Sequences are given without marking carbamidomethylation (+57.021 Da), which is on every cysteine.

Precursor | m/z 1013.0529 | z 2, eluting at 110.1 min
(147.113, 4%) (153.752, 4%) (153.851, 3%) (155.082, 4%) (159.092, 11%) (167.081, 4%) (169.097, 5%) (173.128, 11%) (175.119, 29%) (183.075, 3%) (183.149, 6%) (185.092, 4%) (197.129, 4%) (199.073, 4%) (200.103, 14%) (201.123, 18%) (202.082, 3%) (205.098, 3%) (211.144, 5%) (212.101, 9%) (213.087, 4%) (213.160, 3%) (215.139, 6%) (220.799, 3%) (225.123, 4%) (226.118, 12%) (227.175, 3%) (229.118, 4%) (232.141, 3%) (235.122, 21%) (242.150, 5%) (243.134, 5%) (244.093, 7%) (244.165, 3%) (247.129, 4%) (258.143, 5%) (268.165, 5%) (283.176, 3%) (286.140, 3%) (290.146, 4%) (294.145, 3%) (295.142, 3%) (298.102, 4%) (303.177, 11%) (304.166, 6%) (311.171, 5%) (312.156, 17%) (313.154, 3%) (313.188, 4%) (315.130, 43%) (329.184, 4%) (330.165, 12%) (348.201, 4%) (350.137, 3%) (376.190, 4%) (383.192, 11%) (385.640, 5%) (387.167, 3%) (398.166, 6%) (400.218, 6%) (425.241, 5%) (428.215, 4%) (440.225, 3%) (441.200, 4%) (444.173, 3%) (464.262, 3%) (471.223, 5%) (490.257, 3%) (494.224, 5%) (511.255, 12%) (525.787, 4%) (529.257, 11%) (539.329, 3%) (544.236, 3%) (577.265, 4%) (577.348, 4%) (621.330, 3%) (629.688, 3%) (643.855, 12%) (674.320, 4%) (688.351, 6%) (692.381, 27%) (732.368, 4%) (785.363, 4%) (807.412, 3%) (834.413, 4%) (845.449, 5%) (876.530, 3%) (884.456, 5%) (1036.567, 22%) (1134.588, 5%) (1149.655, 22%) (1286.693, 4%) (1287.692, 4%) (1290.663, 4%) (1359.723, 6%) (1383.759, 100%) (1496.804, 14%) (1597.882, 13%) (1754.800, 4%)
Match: AQDITLPHLCSVLLAFAR - 99%
Mods: only the fixed ones | Formula: C91H149N25O25S | Monoisotopic mass: 2024.0877 Da | Precursor mass error: +1.7 ppm | Intensity explained: 56% | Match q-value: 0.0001 | Protein: FAST kinase domain-containing protein 4 (TBRG4, Q969Z0) | Protein positions: 361-378 | Species: Homo sapiens | Residues whose order the peaks leave open: A1-Q2, S11-L13, A15-A17
Annotated peaks:
y1	175.119
b2-NH3	183.075
LP-CO internal	183.149
IT-H2O internal	197.129
b2	200.103
DI-CO internal	201.123
LP internal	211.144
VL internal	213.160
IT internal	215.139
LL internal	227.175
DI internal	229.118
QD internal	244.093
b3-NH3	298.102
DIT-H2O internal	312.156
b3	315.130
DIT internal	330.165
LPH internal	348.201
a4	400.218
b4	428.215
y4	464.262
b5-H2O	511.255
b5	529.257
y5	577.348
y11²⁺	643.855
y12²⁺	692.381
y8	876.530
y9	1036.567
y10	1149.655
y11	1286.693
y11 13C	1287.692
y12	1383.759
y14	1597.882

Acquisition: The sample originates from Homo sapiens. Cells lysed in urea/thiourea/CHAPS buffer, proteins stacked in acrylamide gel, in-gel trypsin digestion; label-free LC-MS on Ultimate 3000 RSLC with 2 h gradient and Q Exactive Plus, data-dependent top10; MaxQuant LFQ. Recorded for this sample: strain: RT-112; material: cultured cells; genotype: empty vector control; health: urothelial carcinoma; medium: DMEM GlutaMAX with 10% fetal calf serum. Protease for the digest: trypsin. Fragmentation method: HCD.